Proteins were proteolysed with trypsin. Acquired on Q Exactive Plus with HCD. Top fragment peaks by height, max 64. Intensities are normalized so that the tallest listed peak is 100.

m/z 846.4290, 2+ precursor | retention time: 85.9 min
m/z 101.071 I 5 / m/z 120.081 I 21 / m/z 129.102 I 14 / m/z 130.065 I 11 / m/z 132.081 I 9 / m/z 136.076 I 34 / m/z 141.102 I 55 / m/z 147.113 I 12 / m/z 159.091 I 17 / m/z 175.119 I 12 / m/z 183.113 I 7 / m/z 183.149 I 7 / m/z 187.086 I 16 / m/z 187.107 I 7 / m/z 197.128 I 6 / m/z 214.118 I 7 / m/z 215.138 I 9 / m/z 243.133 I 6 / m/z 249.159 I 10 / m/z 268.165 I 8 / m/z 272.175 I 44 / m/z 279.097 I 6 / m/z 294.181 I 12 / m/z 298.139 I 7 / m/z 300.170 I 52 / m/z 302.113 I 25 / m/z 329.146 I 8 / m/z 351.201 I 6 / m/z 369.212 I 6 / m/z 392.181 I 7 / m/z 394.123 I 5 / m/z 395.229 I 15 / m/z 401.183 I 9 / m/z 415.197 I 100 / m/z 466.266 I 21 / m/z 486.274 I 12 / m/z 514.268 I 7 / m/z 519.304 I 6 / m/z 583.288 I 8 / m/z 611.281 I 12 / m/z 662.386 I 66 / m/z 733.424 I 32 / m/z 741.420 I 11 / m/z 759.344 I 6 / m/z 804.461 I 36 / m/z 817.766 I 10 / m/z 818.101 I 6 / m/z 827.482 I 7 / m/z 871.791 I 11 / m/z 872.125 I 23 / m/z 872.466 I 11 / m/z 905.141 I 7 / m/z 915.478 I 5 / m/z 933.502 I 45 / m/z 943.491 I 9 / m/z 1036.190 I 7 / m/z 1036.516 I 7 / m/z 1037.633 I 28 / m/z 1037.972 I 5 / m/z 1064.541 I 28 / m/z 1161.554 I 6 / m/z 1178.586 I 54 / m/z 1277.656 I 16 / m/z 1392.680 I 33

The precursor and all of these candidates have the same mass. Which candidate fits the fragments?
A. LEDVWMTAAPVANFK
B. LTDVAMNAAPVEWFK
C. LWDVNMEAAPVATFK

C fits best.

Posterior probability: 0.99
Assigned peaks:
m/z 147.113: y(1)+
m/z 294.181: y(2)+
m/z 395.229: y(3)+
m/z 466.266: y(4)+
m/z 662.386: y(6)+
m/z 733.424: y(7)+
m/z 804.461: y(8)+
m/z 933.502: y(9)+
m/z 1064.541: y(10)+
m/z 1178.586: y(11)+
m/z 1277.656: y(12)+
m/z 1392.680: y(13)+
m/z 300.170: b(2)+
m/z 415.197: b(3)+
m/z 514.268: b(4)+
m/z 759.344: b(6)+
m/z 129.102: y(1)-H2O+
m/z 1161.554: y(11)-NH3+
m/z 611.281: b(5)-NH3+
m/z 272.175: a(2)+
m/z 486.274: a(4)+
m/z 197.128: int(PV)
m/z 214.118: int(VN)
m/z 268.165: int(APV)
m/z 302.113: int(WD)
m/z 329.146: int(DVN)
m/z 369.212: int(PVAT)
m/z 401.183: int(WDV)
m/z 120.081: imm F
m/z 159.091: imm W